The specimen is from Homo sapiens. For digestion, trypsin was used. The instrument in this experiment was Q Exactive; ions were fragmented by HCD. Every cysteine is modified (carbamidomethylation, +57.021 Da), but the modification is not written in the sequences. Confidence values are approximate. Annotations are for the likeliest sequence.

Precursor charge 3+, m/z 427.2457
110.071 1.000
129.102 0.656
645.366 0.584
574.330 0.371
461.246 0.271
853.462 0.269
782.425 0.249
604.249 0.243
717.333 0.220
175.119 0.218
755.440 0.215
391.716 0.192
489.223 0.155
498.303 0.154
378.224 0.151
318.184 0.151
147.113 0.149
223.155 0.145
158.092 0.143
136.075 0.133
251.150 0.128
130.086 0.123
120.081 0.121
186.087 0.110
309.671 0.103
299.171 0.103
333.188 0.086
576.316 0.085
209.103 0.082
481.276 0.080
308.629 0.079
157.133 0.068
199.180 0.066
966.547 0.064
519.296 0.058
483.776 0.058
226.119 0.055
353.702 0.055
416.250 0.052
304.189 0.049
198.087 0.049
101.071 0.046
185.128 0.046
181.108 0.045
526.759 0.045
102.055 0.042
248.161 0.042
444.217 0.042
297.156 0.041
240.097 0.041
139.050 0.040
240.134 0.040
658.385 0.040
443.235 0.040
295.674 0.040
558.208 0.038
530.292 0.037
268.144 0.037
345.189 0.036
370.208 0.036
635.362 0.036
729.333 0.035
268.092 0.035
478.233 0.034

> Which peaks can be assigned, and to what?
ion	m/z
Imm-Q	101.07
Imm-H	110.07
int AL-CO	157.13
y1-NH3	158.09
y1	175.12
int AH-CO	181.11
int AL	185.13
int NA	186.09
int AH	209.10
b2-NH3	226.12
b3-NH3	297.16
int NAL	299.17
b6-NH3^2	309.67
b6^2	318.18
y3	333.19
b7-NH3^2	345.19
b7^2	353.70
int NALA	370.21
y7^2	391.72
y4-H2O	443.24
y4-NH3	444.22
y4	461.25
b5-NH3	481.28
y9^2	483.78
b5	498.30
y10^2	519.30
y5	574.33
y11^2	576.32
b6	635.36
y6	645.37
y7	782.43
y8	853.46
y9	966.55

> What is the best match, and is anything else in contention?
KNALAHALQSAR - 99%

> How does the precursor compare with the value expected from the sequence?
The expected m/z is 427.2458, making the error -0.3 ppm.

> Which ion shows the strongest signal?
The m/z 110.071 peak is Imm-H, meaning the immonium ion of histidine.

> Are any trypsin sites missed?
The missed-cleavage count is 1, with no cut after K1.

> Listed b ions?
b5, b6 and b7.